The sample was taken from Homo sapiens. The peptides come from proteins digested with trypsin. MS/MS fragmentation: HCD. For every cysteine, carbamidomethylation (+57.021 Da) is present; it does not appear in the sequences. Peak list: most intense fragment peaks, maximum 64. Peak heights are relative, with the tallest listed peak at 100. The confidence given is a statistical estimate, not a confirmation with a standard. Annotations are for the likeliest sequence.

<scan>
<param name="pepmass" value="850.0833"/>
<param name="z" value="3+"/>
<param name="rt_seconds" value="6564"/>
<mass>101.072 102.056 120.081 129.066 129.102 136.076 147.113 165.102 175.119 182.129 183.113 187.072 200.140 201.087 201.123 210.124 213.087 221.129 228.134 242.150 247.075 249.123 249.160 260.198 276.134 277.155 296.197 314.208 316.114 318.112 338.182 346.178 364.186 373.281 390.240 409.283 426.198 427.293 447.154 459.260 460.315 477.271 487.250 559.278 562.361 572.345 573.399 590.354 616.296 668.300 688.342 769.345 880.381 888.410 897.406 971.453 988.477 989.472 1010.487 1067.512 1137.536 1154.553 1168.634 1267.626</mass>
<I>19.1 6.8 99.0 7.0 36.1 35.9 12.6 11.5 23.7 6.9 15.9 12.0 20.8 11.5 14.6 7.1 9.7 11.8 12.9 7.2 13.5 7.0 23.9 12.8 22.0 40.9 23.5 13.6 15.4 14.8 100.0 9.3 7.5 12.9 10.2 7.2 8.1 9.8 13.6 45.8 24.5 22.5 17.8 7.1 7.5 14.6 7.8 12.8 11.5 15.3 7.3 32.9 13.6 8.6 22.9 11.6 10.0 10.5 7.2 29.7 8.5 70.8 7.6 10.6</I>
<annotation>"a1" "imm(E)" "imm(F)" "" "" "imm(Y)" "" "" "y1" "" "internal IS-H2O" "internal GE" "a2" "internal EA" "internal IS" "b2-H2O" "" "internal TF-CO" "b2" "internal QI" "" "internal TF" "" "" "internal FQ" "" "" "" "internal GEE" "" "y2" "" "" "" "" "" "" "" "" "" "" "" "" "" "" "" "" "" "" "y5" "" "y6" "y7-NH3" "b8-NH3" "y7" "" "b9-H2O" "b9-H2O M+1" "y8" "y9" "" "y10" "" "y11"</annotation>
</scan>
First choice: QVYKGEEATFQISGLQTNTDYR
Confidence: high, 90%
Mods: none
Precursor error: +1.5 ppm
Cleavages seen: 10 of 21
Measured neutral mass: 2547.228 Da
Order taken from the database: Q1-V2, Y3-Q11, N18-D20